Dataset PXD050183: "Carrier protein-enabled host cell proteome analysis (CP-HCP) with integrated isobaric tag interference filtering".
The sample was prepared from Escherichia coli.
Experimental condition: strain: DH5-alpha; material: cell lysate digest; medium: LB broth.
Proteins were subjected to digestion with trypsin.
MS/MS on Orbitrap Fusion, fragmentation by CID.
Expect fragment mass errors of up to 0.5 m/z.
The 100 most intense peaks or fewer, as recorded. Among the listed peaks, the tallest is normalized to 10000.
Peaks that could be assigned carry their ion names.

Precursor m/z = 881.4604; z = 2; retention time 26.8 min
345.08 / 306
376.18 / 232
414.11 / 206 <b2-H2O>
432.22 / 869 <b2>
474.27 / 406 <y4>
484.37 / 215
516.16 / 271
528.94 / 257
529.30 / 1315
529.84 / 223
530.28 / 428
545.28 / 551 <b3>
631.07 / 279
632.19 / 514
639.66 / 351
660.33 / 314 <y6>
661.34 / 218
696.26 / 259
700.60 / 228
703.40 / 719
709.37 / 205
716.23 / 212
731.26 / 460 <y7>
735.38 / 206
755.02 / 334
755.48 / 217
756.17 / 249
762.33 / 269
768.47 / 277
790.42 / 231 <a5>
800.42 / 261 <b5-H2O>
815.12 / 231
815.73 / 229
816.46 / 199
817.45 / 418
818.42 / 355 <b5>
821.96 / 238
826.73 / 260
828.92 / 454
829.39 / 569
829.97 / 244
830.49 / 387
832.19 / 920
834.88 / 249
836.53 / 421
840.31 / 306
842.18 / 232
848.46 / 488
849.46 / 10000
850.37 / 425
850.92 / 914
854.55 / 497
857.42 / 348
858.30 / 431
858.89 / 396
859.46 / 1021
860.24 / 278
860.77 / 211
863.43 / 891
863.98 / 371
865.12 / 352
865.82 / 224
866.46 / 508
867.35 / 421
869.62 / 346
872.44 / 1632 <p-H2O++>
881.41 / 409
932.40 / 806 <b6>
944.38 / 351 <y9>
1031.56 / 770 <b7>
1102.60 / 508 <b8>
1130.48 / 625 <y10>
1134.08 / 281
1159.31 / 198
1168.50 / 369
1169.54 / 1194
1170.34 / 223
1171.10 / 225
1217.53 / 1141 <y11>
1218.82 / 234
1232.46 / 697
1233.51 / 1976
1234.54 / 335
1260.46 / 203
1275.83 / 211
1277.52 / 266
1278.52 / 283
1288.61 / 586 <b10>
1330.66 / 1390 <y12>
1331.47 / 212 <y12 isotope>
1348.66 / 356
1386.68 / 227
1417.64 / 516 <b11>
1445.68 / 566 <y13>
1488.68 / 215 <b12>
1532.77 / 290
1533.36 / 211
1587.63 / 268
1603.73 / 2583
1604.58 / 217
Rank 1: [+229.1629]-SDISWNVAGEEAVR [confident]
Theoretical neutral mass: 1760.8896 Da; Matched intensity: 23%; Organism: Escherichia coli; Neutral mass: 1760.906 Da; Residues whose order the peaks leave open: G9-E10, V13-R14